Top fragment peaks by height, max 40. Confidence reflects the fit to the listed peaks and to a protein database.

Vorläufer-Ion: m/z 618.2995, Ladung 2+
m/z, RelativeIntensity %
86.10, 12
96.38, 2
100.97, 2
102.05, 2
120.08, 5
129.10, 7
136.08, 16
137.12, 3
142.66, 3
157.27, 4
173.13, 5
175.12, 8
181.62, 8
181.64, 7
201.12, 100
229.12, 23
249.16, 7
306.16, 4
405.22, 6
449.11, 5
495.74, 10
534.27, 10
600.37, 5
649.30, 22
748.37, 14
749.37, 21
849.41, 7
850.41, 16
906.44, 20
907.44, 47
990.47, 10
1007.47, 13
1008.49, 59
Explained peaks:
| m/z | ion |
|---|---|
| 86.10 | imm(L/I) |
| 102.05 | imm(E) |
| 175.12 | y1 |
| 201.12 | a2 |
| 229.12 | b2 |
| 306.16 | y2 |
| 534.27 | y4 |
| 649.30 | y5 |
| 748.37 | y6 |
| 849.41 | y7 |
| 906.44 | y8 |
| 1007.47 | y9 |
Assignment: DITGTVDEVMR
Conf.: 0.99
Next best: none found
Chemical formula: C50H86N14O20S | Precursor error: -1.5 ppm | Matched intensity: 49%

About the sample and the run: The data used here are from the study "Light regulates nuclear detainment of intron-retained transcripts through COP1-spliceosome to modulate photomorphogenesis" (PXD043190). The sample was prepared from Arabidopsis thaliana. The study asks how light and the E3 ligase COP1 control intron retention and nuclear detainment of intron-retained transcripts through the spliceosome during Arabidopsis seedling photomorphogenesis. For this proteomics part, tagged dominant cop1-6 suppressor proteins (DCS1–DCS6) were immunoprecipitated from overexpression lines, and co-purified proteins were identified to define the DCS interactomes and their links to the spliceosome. Experimental condition: genotype: DCS2 overexpression (YFP tag); treatment: immunoprecipitation bait DCS2 (YFP tag). Peptides were generated by digestion with trypsin. Measured on Orbitrap Fusion (HCD).